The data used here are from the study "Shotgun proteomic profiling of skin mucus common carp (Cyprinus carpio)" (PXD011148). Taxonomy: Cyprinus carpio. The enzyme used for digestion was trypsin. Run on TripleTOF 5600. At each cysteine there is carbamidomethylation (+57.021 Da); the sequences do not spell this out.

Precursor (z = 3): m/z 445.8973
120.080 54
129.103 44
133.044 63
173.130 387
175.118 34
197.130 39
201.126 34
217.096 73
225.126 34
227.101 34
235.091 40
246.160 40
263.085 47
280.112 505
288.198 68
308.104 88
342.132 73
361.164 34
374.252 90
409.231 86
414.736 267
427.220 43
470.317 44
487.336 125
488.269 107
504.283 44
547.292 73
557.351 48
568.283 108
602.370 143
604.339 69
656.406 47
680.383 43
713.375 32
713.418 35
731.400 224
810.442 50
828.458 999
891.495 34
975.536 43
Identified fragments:
ion	m/z
F immonium	120.080
C(cam) immonium	133.044
a2	173.130
y1	175.118
b2	201.126
int PE	227.101
y2	246.160
int PED	342.132
y3	374.252
y7 2+	414.736
y4-NH3	470.317
y4	487.336
y8 2+	488.269
y9 2+	568.283
y5	602.370
y6	731.400
y7-H2O	810.442
y7	828.458
y8	975.536
Interpretation: SLCFPEDIKAR
Confidence: 99%
PTMs: only the fixed ones
Chemical formula: C58H94N16O18S
Monoisotopic mass: 1334.6653 Da
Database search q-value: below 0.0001
Measured neutral mass: 1334.670 Da
Residues whose order the peaks leave open: S1-L2